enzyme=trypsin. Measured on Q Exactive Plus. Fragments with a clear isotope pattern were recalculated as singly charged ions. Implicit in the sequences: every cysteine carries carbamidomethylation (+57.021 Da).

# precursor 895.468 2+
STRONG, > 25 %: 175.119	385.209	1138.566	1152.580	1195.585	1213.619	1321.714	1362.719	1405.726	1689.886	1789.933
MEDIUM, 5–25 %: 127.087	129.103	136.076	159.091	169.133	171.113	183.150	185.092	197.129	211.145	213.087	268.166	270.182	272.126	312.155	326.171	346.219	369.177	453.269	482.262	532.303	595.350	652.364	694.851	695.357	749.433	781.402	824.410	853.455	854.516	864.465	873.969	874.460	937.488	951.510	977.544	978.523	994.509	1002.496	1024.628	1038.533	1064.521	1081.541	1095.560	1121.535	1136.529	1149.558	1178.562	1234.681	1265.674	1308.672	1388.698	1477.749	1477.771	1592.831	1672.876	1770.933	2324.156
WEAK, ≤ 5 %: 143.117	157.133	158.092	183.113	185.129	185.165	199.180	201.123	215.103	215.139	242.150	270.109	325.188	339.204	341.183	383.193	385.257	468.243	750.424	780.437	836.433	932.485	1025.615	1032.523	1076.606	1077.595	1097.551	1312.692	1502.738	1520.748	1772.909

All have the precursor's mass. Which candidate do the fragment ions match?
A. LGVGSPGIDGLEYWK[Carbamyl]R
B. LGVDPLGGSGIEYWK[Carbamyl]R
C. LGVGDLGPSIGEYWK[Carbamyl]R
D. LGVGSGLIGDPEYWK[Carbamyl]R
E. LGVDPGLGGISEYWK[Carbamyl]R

Answer: B, LGVDPLGGSGIEYWK[Carbamyl]R.

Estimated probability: 0.90
Fragment ions: y1 = 175.119 | y2 = 346.219 | y3 = 532.303 | y4 = 695.357 | y5 = 824.410 | y6 = 937.488 | y7 = 994.509 | y8 = 1081.541 | y9 = 1138.566 | y10 = 1195.585 | y11 = 1308.672 | y12 = 1405.726 | y13 = 1520.748 | b2 = 171.113 | b3 = 270.182 | b4 = 385.209 | b5 = 482.262 | b6 = 595.350 | b7 = 652.364 | b10 = 853.455 | b12 = 1095.560 | y1-17 = 158.092 | y8-17 = 1064.521 | y9-17 = 1121.535 | y10-17 = 1178.562 | y12-17 = 1388.698 | y12-17^2+ = 694.851 | y13-18 = 1502.738 | a2 = 143.117 | p = 1789.933 | int PL-28 = 183.150 | int DP-28 = 185.092 | int PL = 211.145 | int DP = 213.087 | int VD = 215.103 | int PLG = 268.166 | int GVD = 272.126 | int VDP = 312.155 | int PLGG = 325.188 | int DPL = 326.171 | int GVDP = 369.177 | int DPLG = 383.193 | imm(Y) = 136.076 | imm(W) = 159.091